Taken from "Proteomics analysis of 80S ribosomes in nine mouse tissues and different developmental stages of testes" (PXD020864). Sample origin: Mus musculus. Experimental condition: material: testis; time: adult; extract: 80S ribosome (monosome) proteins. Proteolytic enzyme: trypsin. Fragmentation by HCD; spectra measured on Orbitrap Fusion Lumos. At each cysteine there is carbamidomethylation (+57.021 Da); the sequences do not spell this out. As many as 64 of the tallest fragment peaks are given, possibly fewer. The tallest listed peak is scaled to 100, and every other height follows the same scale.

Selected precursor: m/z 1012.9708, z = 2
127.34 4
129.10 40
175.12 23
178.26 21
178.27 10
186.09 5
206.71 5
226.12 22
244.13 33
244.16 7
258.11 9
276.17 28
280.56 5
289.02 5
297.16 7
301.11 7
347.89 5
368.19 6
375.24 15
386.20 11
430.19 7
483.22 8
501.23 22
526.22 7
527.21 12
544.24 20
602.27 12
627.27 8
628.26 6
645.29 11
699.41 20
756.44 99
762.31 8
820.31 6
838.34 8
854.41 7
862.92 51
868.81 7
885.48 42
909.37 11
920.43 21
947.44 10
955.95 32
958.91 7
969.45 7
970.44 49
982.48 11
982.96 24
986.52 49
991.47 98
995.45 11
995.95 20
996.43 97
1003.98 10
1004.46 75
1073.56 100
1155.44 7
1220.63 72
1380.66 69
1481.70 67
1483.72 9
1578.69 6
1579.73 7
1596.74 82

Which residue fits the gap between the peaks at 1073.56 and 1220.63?
A residue mass of 147.07, that of phenylalanine (F), matches the observed gap of 147.07.

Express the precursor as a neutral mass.
2023.927 Da, i.e. (m/z − 1.00728) × 2.

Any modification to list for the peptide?
Yes, it is modified: carbamylation on the N-terminus.

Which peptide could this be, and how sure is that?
{"[Carbamyl]-AADKDTCFSTEGPNLVTR": "90%"}

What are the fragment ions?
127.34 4 none
129.10 40 none
175.12 23 y1
178.26 21 none
178.27 10 none
186.09 5 b2
206.71 5 none
226.12 22 none
244.13 33 internal DK
244.16 7 none
258.11 9 none
276.17 28 y2
280.56 5 none
289.02 5 none
297.16 7 none
301.11 7 b3
347.89 5 none
368.19 6 none
375.24 15 y3
386.20 11 none
430.19 7 internal ADKD
483.22 8 none
501.23 22 none
526.22 7 b5-H2O
527.21 12 b5-NH3
544.24 20 b5
602.27 12 none
627.27 8 b6-H2O
628.26 6 b6-NH3
645.29 11 b6
699.41 20 y6
756.44 99 y7
762.31 8 none
820.31 6 none
838.34 8 none
854.41 7 y15-NH3 2+
862.92 51 y15 2+
868.81 7 none
885.48 42 y8
909.37 11 none
920.43 21 y16 2+
947.44 10 y17-NH3 2+
955.95 32 y17 2+
958.91 7 none
969.45 7 none
970.44 49 none
982.48 11 none
982.96 24 none
986.52 49 y9
991.47 98 none
995.45 11 none
995.95 20 none
996.43 97 none
1003.98 10 none
1004.46 75 parent-NH3 2+
1073.56 100 y10
1155.44 7 none
1220.63 72 y11
1380.66 69 y12
1481.70 67 y13
1483.72 9 none
1578.69 6 none
1579.73 7 none
1596.74 82 y14